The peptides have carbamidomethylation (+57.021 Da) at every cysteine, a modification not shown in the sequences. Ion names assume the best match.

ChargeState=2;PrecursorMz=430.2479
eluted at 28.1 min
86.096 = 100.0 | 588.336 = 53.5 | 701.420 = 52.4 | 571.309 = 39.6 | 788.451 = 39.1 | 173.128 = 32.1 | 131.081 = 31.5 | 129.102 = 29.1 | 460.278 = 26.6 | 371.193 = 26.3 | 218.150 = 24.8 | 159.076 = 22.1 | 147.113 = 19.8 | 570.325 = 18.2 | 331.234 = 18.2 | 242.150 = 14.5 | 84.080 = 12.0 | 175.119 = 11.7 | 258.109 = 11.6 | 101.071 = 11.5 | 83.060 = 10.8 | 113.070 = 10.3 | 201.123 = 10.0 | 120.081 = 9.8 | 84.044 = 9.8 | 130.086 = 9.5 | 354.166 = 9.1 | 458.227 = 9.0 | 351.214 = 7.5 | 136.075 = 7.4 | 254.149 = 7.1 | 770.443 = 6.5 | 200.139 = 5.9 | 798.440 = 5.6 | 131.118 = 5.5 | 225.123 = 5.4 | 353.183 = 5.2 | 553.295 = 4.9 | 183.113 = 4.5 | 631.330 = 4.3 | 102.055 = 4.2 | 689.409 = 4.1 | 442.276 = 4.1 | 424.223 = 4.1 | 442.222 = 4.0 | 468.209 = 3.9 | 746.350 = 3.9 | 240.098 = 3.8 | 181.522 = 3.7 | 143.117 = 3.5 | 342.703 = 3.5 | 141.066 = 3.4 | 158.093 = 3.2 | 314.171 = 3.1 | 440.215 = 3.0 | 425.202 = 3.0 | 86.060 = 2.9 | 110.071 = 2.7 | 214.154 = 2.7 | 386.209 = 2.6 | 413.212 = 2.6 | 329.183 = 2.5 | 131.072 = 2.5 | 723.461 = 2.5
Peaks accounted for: 147.113 -> y1 | 218.150 -> y2 | 331.234 -> y3 | 460.278 -> y4 | 588.336 -> y5 | 701.420 -> y6 | 351.214 -> y6^2+ | 788.451 -> y7 | 159.076 -> b2 | 129.102 -> y1-18 | 130.086 -> y1-17 | 200.139 -> y2-18 | 201.123 -> y2-17 | 570.325 -> y5-18 | 571.309 -> y5-17 | 342.703 -> y6-17^2+ | 770.443 -> y7-18 | 141.066 -> b2-18 | 254.149 -> b3-18 | 131.081 -> a2 | 214.154 -> internal LQ-28 | 240.098 -> internal QE-18 | 242.150 -> internal LQ | 258.109 -> internal QE | 314.171 -> internal ELA | 329.183 -> internal SLQ | 353.183 -> internal LQE-18 | 371.193 -> internal LQE | 458.227 -> internal SLQE | 84.044 -> Imm-E-18 | 84.080 -> Imm-K-17 | 86.096 -> Imm-L/I | 101.071 -> Imm-Q | 102.055 -> Imm-E
Top candidate: ASLQELAK (high, 99%)
Chemical formula: C37H66N10O13
Monoisotopic mass: 858.4811 Da
Share of listed intensity explained: 78%
Cleavages seen: 7 of 7
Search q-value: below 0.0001
From protein: Uncharacterized protein (TGME49_231410, A0A125YYF7)
Organism: Toxoplasma gondii
Measured neutral mass: 858.481 Da
Order taken from the database: none

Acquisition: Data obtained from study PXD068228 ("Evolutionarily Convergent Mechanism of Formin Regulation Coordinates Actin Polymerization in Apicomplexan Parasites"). Species: Toxoplasma gondii ME49. Conditions of this sample: strain: ME49; extract: in-gel tryptic digest. The proteins underwent trypsin digestion. Note that the instrument was Orbitrap Eclipse.